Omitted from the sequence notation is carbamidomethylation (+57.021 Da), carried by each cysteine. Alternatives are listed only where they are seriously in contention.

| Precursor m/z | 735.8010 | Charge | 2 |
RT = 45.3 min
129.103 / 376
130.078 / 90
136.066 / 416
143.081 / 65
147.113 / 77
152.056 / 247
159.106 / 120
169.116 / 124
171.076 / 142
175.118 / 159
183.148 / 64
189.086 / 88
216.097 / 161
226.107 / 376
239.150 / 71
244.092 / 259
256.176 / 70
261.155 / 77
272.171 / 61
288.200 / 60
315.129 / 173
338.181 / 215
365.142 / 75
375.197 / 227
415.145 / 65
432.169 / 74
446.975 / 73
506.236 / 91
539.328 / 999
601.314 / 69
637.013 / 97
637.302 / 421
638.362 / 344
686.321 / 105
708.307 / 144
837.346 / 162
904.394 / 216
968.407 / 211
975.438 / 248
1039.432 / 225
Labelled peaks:
147.113 y1 +K
261.155 y2 +N
375.197 y3 +N
708.307 y5 +WM[+15.9949]
837.346 y6 +E
968.407 y7 +M
1039.432 y8 +A
189.086 b2 +ST
432.169 b4 +NE
129.103 y1-H2O
904.394 y7-CH4SO
975.438 y8-CH4SO
171.076 b2-H2O
415.145 b4-NH3
315.129 internal NEA
ID: STNEAMEWM[+15.9949]NNK - likely / STNEAMEW[+15.9949]MNNK - long shot
Positional isomers that this scan does not fully resolve.
Source protein: Heat shock 70 kDa protein 4 (HSPA4, P34932); Taxon: Homo sapiens

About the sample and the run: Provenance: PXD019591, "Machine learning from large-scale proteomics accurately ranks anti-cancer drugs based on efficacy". Source species: Homo sapiens. Experimental condition: material: cancer cell line. Proteolysis was carried out with trypsin. What were the spectra measured on? Q Exactive Plus.